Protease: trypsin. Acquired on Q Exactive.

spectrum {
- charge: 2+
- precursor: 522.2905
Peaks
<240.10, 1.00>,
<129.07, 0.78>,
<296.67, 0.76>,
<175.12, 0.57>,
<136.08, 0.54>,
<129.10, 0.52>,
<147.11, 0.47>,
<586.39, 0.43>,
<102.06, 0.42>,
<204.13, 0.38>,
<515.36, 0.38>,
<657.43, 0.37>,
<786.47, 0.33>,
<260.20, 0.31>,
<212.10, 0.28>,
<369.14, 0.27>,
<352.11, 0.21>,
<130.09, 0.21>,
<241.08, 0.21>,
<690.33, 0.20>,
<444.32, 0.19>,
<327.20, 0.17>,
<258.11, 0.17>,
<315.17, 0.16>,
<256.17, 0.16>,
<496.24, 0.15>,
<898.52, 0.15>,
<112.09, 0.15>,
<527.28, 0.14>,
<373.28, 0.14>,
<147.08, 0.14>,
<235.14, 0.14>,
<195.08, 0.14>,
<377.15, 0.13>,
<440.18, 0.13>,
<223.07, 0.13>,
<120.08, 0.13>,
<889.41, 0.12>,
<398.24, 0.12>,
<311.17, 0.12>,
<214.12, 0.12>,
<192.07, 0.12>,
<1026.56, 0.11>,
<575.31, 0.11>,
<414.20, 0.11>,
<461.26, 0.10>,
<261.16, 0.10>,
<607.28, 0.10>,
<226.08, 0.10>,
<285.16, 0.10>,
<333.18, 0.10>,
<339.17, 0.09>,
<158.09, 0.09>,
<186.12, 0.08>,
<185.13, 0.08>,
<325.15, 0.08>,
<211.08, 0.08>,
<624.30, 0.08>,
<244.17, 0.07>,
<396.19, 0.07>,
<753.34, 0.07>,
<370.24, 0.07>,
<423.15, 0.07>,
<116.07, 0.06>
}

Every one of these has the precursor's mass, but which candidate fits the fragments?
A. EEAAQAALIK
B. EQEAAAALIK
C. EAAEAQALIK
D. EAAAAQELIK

Candidate B: EQEAAAALIK. Matching b and y ions: 5 for A, 9 for B, 4 for C and 4 for D.

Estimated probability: 0.99
Labelled peaks: y1 (147.11) | y2 (260.20) | y3 (373.28) | y4 (444.32) | y5 (515.36) | y6 (586.39) | y7 (657.43) | y8 (786.47) | b2 (258.11) | y1-H2O (129.10) | y1-NH3 (130.09) | b2-H2O (240.10) | b2-NH3 (241.08) | b3-H2O (369.14) | b4-H2O (440.18) | a1 (102.06) | internal AAA (214.12) | internal AAL (256.17) | internal AAAA (285.16) | internal AAAL (327.20)